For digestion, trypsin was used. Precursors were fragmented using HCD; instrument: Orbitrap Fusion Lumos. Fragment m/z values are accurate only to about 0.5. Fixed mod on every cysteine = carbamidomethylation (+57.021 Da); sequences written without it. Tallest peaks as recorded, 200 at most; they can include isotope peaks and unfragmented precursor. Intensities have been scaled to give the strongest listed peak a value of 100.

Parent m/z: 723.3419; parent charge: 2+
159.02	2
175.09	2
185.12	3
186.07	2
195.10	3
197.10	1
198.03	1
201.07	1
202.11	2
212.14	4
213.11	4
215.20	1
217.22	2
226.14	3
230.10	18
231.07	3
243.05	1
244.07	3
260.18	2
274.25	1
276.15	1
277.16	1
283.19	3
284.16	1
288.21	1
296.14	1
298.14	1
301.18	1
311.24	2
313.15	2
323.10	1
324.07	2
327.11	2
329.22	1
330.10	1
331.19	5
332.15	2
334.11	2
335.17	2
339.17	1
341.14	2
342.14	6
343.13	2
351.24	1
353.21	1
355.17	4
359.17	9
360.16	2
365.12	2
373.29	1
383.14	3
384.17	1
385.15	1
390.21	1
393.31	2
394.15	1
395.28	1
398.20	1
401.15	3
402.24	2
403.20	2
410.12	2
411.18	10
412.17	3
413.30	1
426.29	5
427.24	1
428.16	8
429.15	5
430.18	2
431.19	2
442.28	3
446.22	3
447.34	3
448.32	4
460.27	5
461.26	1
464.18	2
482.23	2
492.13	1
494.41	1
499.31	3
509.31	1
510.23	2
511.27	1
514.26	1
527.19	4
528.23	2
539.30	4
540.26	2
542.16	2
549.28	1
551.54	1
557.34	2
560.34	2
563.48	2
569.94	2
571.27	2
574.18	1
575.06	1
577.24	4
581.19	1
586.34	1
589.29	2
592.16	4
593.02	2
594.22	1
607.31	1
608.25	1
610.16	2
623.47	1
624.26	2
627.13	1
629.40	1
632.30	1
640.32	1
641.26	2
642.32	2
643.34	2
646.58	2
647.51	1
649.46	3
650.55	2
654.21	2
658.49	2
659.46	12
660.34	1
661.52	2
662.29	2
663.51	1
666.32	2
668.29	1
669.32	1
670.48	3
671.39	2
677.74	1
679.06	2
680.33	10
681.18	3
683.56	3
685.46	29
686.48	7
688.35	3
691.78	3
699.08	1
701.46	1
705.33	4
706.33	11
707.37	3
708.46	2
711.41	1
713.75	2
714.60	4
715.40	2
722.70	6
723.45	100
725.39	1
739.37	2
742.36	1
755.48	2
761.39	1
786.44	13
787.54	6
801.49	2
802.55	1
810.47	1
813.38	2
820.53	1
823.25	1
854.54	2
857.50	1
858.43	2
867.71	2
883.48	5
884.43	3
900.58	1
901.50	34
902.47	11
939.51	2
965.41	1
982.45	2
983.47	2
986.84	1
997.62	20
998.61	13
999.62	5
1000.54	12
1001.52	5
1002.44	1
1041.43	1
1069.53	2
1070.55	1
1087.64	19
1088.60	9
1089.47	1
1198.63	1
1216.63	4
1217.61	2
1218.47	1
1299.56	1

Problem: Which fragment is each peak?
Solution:
  260.18 y2 +LK
  460.27 y4 +EA
  685.46 y6 +PQ
  786.44 y7 +T
  901.50 y8 +D
  1000.54 y9 +V
  1087.64 y10 +S
  1216.63 y11 +E
  230.10 b2 +DN
  359.17 b3 +E
  446.22 b4 +S
  761.39 b7 +VDT
  858.43 b8 +P
  1299.56 b12
  883.48 y8-H2O
  1069.53 y10-H2O
  1198.63 y11-H2O
  212.14 b2-H2O
  213.11 b2-NH3
  341.14 b3-H2O
  342.14 b3-NH3
  428.16 b4-H2O
  527.19 b5-H2O
  202.11 a2
  714.60 precursor-H2O²⁺
  360.16 b3 M+1
  461.26 y4 M+1
  686.48 y6 M+1
  787.54 y7 M+1
  902.47 y8 M+1
  1001.52 y9 M+1
  1070.55 y10-H2O M+1
  1088.60 y10 M+1
  1217.61 y11 M+1

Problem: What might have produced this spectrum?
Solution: DNESVDTPQEALK
How sure: confident, 99%

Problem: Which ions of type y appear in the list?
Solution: y2, y4, y6, y7, y8, y9, y10 and y11.

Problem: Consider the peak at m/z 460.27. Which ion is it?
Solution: m/z 460.27 = y4; the last 4 residues (EALK), charge 1+.

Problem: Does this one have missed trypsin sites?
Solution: Missed sites: 0.